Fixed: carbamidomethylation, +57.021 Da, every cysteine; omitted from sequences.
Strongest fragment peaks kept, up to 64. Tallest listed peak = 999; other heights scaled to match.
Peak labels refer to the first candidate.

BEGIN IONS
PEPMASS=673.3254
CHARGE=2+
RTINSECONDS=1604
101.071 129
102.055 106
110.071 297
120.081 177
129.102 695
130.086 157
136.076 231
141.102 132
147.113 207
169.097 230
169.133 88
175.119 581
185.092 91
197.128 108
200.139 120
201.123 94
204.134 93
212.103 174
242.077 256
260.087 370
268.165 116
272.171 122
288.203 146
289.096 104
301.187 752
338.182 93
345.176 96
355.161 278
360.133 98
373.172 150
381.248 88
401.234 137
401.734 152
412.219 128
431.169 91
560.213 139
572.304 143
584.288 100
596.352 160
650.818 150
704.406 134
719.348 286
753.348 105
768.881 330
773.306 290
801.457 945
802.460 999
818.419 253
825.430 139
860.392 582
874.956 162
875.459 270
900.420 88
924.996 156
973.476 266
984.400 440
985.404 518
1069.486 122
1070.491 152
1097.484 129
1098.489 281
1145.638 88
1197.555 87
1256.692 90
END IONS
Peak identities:
y1 +K: 147.113
y2 +G: 204.134
y3 +P: 301.187
y6 +AAE: 572.304
y8 +CQ: 860.392
y9 +I: 973.476
b3 +DGS: 260.087
b4 +L: 373.172
y1-H2O: 129.102
y1-NH3: 130.086
y4-H2O: 412.219
b3-H2O: 242.077
b4-H2O: 355.161
a4: 345.176
int(CQA): 360.133
int(CQAA): 431.169
imm. Q: 101.071
imm. E: 102.055
Interpretation: DGSLICQAAEPGK (confidence 99%)
Modifications: only the fixed ones
Formula: C55H92N16O21S
Theoretical neutral mass: 1344.6344 Da
Cleavages seen: 7 of 12
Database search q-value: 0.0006
Protein match: Myomesin-2 (MYOM2, P54296)
Precursor neutral mass: 1344.636 Da

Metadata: Organism(s): Homo sapiens. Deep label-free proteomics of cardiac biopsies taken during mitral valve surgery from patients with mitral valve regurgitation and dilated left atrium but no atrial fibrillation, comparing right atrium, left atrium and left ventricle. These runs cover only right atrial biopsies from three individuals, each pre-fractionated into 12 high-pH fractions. Sample details: material: right atrium biopsy; clinical group: mitral valve regurgitation; fraction: 7. Digestion of the proteins employed trypsin. For these measurements the instrument was Q Exactive and fragmentation was done by HCD.